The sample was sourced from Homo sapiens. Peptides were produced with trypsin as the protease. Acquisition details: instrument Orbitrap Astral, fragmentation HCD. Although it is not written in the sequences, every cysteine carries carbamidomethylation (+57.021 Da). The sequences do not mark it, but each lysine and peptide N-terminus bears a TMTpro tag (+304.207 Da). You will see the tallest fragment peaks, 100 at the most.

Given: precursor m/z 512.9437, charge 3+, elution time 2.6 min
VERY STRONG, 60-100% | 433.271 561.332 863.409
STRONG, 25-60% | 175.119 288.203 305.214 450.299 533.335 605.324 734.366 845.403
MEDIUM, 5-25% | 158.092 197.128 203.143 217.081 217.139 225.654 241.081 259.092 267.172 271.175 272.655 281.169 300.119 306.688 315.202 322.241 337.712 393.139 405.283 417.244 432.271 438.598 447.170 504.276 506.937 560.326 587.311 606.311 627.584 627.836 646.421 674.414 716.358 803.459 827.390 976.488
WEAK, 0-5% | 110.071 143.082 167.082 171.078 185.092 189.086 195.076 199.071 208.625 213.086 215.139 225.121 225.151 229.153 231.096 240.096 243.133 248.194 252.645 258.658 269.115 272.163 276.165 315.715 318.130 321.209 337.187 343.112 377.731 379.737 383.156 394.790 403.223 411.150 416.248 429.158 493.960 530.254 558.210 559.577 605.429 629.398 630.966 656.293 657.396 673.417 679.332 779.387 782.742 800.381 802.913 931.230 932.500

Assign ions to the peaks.
158.09 y1-NH3
171.08 int. TS-H2O
175.12 y1
189.09 int. TS
199.07 int. SE-H2O
213.09 int. ET-H2O
215.14 int. LE-CO
217.08 int. SE
225.12 int. LE-H2O
231.10 int. ET
241.08 int. EE-H2O
243.13 int. LE
252.65 y4++
259.09 int. EE
271.18 y2-NH3
288.20 y2
300.12 int. ETS-H2O
305.21 tag ion
318.13 int. ETS
417.24 y3
433.27 b1
447.17 int. EETS
504.28 y4
506.94 prec-H2O+++
533.34 a2
561.33 b2
587.31 y5-H2O
605.32 y5
646.42 a3
674.41 b3
716.36 y6-H2O
734.37 y6
803.46 b4
845.40 y7-H2O
863.41 y7
932.50 b5
976.49 y8

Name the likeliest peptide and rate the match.
QQLEETSEIR, 0.99

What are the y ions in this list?
y1, y2, y3, y4, y5, y6, y7 and y8.

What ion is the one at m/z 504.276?
That peak, m/z 504.276, is y4: the last 4 residues (SEIR), charge 1+.